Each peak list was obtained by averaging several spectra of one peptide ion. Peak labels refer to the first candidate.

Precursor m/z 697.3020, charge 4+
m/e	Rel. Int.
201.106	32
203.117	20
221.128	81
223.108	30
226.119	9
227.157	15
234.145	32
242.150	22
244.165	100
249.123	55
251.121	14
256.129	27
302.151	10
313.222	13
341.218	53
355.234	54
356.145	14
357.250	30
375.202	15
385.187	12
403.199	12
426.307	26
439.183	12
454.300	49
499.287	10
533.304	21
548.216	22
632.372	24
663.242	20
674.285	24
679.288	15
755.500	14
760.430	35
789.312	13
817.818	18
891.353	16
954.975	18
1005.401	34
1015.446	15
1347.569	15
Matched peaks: 234.145 y2, 256.129 b3-H2O, 403.199 b4-H2O, 674.285 y12^2, 789.312 y14^2, 817.818 y15^2, 891.353 y16^2, 1005.401 y18^2, 1015.446 y8, 1347.569 y12
Potential peptides:
1. TATFMPKPMFGDN(+0.98)GSGMHC(+57.02)HM(+15.99)SLSK: good, 85%
2. TATFMPKPMFGDN(+0.98)GSGM(+15.99)HC(+57.02)HMSLSK: speculative, 5%
The doubt is over which residue is modified.
Modifications: deamidation on N13, carbamidomethylation on C19 and oxidation on M21 | Calculated mass: 2785.1791 Da | Share of listed intensity explained: 20% | Protein match: Glutamine synthetase (glnA, P0A9C5) | Position in protein: 253-277 | Taxon: Escherichia coli | Residues the ladder does not order: T1-K7, P8-M9, D12-N13, G14-M17, H18-L23, S24-K25

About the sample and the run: The sample is from Escherichia coli. These are HCD spectra.